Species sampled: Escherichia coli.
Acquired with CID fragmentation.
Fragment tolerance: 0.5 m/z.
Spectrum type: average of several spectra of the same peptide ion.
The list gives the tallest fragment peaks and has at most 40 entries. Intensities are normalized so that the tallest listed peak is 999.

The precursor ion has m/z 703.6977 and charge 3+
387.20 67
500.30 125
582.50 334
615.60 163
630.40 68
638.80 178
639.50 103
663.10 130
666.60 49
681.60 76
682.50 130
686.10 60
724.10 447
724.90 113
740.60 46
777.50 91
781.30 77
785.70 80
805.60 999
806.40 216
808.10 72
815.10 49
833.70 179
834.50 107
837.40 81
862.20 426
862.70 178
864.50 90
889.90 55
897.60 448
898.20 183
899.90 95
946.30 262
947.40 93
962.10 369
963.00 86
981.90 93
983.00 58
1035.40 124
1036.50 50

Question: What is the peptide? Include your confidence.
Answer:
1. DAEALYGLLKEEM(+15.99)GEILAK	very strong

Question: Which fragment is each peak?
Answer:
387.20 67 b_4
500.30 125 b_5
582.50 334 y_10++
615.60 163 n/a
630.40 68 y_6
638.80 178 y_11++
639.50 103 n/a
663.10 130 b_6
666.60 49 n/a
681.60 76 n/a
682.50 130 n/a
686.10 60 n/a
724.10 447 y_13++
724.90 113 n/a
740.60 46 b_13++
777.50 91 y_7
781.30 77 n/a
785.70 80 n/a
805.60 999 y_14++
806.40 216 n/a
808.10 72 n/a
815.10 49 n/a
833.70 179 b_15++
834.50 107 n/a
837.40 81 n/a
862.20 426 y_15++
862.70 178 n/a
864.50 90 n/a
889.90 55 b_16++
897.60 448 y_16++
898.20 183 n/a
899.90 95 n/a
946.30 262 b_9 or b_17++
947.40 93 n/a
962.10 369 y_17++
963.00 86 n/a
981.90 93 b_18++
983.00 58 n/a
1035.40 124 y_9
1036.50 50 y_9 M+1

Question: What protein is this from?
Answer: Signal recognition particle receptor FtsY (ftsY, P10121), residues 263 to 281.

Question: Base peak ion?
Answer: Ion y_14++ is the peak at m/z 805.60: the last 14 residues (YGLLKEEMGEILAK), charge 2+.

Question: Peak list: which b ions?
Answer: b4, b5, b6, b13, b15, b16 and b18.